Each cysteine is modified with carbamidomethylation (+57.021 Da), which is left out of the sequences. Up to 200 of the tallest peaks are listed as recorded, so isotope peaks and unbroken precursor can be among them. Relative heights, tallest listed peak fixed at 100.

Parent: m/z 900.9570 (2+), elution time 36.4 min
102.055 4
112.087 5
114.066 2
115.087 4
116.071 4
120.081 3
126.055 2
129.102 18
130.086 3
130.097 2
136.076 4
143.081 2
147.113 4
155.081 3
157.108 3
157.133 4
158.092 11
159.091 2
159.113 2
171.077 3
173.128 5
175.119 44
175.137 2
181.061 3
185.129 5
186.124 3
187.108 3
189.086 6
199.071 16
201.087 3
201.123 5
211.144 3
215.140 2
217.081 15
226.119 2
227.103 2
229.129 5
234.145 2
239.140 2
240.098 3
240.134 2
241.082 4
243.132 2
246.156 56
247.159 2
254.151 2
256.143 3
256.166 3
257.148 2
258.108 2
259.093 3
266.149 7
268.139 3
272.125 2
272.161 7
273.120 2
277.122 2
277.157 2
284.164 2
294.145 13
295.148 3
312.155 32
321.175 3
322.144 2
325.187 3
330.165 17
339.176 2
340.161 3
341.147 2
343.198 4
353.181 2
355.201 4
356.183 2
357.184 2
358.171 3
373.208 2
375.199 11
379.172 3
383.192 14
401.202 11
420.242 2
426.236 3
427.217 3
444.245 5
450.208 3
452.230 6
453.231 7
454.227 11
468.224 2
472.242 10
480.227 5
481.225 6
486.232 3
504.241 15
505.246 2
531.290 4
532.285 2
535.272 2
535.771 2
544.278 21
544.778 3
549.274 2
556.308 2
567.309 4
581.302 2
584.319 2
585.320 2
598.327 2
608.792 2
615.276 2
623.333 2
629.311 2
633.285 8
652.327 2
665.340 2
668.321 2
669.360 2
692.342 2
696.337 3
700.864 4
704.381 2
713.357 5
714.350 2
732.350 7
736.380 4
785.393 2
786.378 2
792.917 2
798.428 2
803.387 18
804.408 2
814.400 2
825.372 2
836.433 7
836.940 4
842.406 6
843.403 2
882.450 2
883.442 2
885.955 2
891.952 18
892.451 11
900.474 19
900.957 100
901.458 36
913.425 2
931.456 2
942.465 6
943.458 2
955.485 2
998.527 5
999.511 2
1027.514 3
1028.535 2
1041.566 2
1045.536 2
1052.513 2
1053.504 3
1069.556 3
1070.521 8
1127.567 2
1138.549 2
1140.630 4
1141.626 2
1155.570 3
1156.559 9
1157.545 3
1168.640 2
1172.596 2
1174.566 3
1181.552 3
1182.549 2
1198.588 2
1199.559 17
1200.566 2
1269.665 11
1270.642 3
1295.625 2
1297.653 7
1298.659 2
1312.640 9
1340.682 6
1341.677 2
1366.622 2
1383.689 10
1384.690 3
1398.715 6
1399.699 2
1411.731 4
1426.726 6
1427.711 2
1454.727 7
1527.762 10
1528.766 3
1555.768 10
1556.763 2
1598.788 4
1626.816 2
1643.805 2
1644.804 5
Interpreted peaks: y1 +R 175.119 | y2 +A 246.156 | y3 +E 375.199 | y4 +E 504.241 | y5 +E 633.285 | y6 +V 732.350 | y7 +A 803.387 | y9 2+ +QR 544.278 | y10 2+ +E 608.792 | y11 2+ +I 665.340 | y12 2+ +A 700.864 | y13 2+ +A 736.380 | y14 2+ +L 792.917 | y15 2+ +S 836.433 | b2 +ES 217.081 | b3 +L 330.165 | b4 +A 401.202 | b5 +A 472.242 | b6 +I 585.320 | b9 +EQR 998.527 | b10 +A 1069.556 | b11 +V 1168.640 | b13 +EE 1426.726 | b14 +E 1555.768 | b15 +A 1626.816 | y1-H2O 157.108 | y1-NH3 158.092 | y2-NH3 229.129 | y3-NH3 358.171 | y4-H2O 486.232 | y5-H2O 615.276 | y6-H2O 714.350 | y8-NH3 942.465 | y9-NH3 1070.521 | y9-H2O 2+ 535.272 | y10-H2O 1198.588 | y10-NH3 1199.559 | y11-NH3 1312.640 | y12-NH3 1383.689 | y12-NH3 2+ 692.342 | y13-NH3 1454.727 | b2-H2O 199.071 | b3-H2O 312.155 | b4-H2O 383.192 | b5-H2O 454.227 | b6-H2O 567.309 | a1 102.055 | a2 189.086 | a4 373.208 | a5 444.245 | a10 1041.566 | a11 1140.630 | a13 1398.715 | a14 1527.762 | p-H2O 2+ 891.952 | p 2+ 900.957 | int(AA-CO) 115.087 | int(AA) 143.081 | int(LA-CO) 157.133 | int(SL-CO) 173.128 | int(LA) 185.129 | int(EA) 201.087 | int(SL) 201.123 | int(IE-CO) 215.140 | int(EQ-H2O) 240.098 | int(EE-H2O) 241.082 | int(IE) 243.132 | int(SLA-H2O) 254.151 | int(LAA) 256.166 | int(EQ) 258.108 | int(EE) 259.093 | int(SLA) 272.161 | int(SLAA) 343.198 | immonium R-NH3 112.087 | y2 isotope 247.159 | y4 isotope 505.246 | y9-H2O 2+ isotope 535.771 | y9 2+ isotope 544.778 | y15 2+ isotope 836.940 | p-H2O 2+ isotope 892.451 | p 2+ isotope 901.458 | a11 isotope 1141.626 | y10-NH3 isotope 1200.566 | y12-NH3 isotope 1384.690 | a14 isotope 1528.766 | b14 isotope 1556.763
Assignment: ESLAAIEQRAVEEEAR
Certainty: 0.99
Chemical formula: C74H125N23O29 | Precursor mass error: -1.1 ppm | Intensity explained: 67% | Bond coverage: 14 of 15 | Neutral mass: 1799.899 Da | Order not fixed by the main ion series: Q8-R9

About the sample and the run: Experimental condition: run type: standard. Peptide fragmentation: HCD. The peptides are synthetic standards.